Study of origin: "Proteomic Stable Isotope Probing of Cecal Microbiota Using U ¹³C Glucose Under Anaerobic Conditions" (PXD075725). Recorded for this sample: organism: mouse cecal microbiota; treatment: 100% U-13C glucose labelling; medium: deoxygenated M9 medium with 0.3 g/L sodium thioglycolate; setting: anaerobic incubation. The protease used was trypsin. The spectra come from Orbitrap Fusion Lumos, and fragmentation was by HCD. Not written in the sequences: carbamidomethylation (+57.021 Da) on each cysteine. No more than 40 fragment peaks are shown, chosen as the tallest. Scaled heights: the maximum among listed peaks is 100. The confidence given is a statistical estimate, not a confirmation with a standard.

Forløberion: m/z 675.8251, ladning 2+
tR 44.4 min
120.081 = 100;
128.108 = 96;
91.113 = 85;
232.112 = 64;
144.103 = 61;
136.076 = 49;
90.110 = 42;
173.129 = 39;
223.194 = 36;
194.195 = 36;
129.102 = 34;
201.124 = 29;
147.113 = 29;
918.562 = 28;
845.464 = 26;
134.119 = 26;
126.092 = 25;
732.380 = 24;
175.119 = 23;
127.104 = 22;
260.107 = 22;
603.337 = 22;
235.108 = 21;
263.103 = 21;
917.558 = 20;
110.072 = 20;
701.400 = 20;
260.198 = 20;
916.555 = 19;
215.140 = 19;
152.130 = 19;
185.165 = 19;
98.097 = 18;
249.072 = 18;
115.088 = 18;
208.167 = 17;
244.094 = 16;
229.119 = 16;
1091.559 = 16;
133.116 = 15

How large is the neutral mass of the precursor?
1349.636 Da, found by subtracting 1.00728 from the m/z and multiplying the difference by 2.

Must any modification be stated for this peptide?
No modification to report.

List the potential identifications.
FDNELEVEDLK (99%)

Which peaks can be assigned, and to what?
imm F	120.081
y(1)-H2O	129.102
y(1)	147.113
y(7)	845.464
y(6)	732.380
y(5)	603.337
a(2)	235.108
b(2)	263.103
y(2)	260.198

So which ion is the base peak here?
The peak at m/z 120.081 is imm F: the immonium ion of phenylalanine.

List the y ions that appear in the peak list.
y1, y2, y5, y6 and y7.

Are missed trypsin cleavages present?
No.